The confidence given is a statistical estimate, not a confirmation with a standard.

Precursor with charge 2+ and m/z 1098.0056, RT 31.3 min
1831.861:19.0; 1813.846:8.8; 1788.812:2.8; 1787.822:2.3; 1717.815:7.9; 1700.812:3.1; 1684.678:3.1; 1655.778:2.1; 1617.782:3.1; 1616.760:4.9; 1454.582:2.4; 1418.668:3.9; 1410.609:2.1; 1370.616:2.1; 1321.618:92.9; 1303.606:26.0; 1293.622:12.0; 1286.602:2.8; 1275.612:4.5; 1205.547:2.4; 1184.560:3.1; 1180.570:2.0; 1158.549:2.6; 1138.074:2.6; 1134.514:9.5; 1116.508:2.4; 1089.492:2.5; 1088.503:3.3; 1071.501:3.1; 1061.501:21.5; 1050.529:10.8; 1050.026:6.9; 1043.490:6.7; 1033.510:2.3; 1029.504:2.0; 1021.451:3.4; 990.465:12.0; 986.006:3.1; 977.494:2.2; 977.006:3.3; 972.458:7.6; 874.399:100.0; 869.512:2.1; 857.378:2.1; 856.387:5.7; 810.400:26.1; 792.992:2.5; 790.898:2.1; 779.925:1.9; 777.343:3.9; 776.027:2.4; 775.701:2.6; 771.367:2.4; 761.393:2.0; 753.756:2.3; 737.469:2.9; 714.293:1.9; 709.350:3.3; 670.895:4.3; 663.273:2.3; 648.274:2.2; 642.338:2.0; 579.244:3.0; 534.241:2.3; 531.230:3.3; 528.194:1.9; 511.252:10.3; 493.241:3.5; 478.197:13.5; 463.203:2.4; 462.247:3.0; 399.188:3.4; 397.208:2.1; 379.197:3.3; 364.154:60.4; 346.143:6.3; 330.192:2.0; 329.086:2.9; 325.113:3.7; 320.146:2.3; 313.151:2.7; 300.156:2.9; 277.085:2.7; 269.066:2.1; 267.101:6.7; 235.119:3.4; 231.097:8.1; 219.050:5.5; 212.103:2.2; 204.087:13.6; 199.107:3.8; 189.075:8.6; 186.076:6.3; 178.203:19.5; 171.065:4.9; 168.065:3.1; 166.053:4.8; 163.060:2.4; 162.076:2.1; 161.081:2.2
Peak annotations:
| m/z | ion |
|---|---|
| 166.053 | y1 |
| 267.101 | y2 |
| 364.154 | y3 |
| 478.197 | y4 |
| 579.244 | y5 |
| 777.343 | y7 |
| 874.399 | y8 |
| 1134.514 | y10 |
| 1205.547 | y11 |
| 235.119 | b2 |
| 462.247 | b4 |
| 761.393 | b7 |
| 990.465 | b10 |
| 1061.501 | b11 |
| 1158.549 | b12 |
| 1321.618 | b13 |
| 1418.668 | b14 |
| 1616.760 | b16 |
| 1717.815 | b17 |
| 1831.861 | b18 |
| 300.156 | y3-CH4SO |
| 346.143 | y3-H2O |
| 810.400 | y8-CH4SO |
| 856.387 | y8-H2O |
| 857.378 | y8-NH3 |
| 1116.508 | y10-H2O |
| 1370.616 | y14-CH4SO |
| 330.192 | b3-H2O |
| 642.338 | b6-H2O |
| 972.458 | b10-H2O |
| 1043.490 | b11-H2O |
| 1303.606 | b13-H2O |
| 1813.846 | b18-H2O |
| 1033.510 | a11 |
| 1293.622 | a13 |
| 1089.492 | prec-NH3^2 |
| 199.107 | int(PT) |
| 212.103 | int(NP) |
| 313.151 | int(NPT) |
| 397.208 | int(PPTT) |
| 511.252 | int(PPTTN) |
Likeliest peptide: HPINPTTGGDAPYPPTTNPTM[+15.9949]
Assignment confidence: 0.99
Modifications: oxidation on M21
Cleavages seen: 13 of 20
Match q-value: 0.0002

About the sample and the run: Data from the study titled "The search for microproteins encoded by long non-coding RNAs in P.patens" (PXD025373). This one is from Physcomitrium patens. Experimental condition: material: gametophore; extract: endogenous peptides. Protease: none. MS2 spectra: HCD, acquired on Q Exactive HF.